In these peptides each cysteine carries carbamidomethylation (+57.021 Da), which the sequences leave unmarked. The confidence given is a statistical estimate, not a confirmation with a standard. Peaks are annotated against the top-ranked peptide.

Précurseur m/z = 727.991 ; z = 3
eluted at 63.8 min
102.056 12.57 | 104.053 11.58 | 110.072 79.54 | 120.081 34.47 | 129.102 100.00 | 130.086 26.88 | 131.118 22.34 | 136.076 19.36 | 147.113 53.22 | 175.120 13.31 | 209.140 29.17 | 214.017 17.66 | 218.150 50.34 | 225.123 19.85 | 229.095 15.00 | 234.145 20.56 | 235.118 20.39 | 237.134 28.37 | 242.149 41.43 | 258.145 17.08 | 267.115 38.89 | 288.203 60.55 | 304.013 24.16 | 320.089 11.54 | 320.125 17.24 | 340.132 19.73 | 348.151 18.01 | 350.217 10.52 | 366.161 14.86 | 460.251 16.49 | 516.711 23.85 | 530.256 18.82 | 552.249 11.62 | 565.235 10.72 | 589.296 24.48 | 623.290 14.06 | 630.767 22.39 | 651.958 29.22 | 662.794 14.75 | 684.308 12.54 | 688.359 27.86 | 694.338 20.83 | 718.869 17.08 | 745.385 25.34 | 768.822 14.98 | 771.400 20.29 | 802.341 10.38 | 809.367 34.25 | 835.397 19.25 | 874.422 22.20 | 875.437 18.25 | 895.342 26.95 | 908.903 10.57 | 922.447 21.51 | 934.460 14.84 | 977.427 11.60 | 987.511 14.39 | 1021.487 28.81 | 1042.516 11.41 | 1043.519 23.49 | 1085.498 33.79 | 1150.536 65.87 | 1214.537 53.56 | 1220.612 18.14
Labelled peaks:
mz,ion
147.113,y1 +K
218.150,y2 +A
694.338,y6
809.367,y7 +D
922.447,y8 +I
530.256,y9^2+ +H
623.290,y11^2+ +GE
802.341,y14^2+ +NED
908.903,y16^2+ +VN
977.427,y17^2+ +H
651.958,y17^3+
684.308,y18^3+ +P
366.161,b3 +MPH
630.767,b11^2+
129.102,y1-H2O
130.086,y1-NH3
348.151,b3-H2O
102.056,immonium E
104.053,immonium M
110.072,immonium H
120.081,immonium F
Candidates:
  MPHVNNEDGEHIDFEAEAK 0.99
Modifications: none
Monoisotopic mass: 2180.9433 Da
Bond coverage: 11 of 18
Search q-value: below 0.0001
Precursor neutral mass: 2180.951 Da
Order not shown by the fragments: V4-N5, N6-D8, G9-E10, F14-E17
Looks chimeric with: IQESYM[Oxidation]VEGDLR (2+, m/z 728.34): y1 175.120, b2 242.149, y2 288.203, y4 460.251, y5 589.296, y6 688.359, y7 835.397, y9 1085.498, y10 1214.537

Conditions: The sample analysed here came from Helicobacter cinaedi CCUG 18818 = ATCC BAA-847. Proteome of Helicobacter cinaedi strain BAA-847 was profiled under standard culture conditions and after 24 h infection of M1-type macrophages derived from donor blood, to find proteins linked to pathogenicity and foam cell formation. Sample details: strain: ATCC BAA-847. The digest was prepared with trypsin. MS/MS acquired on Q Exactive HF.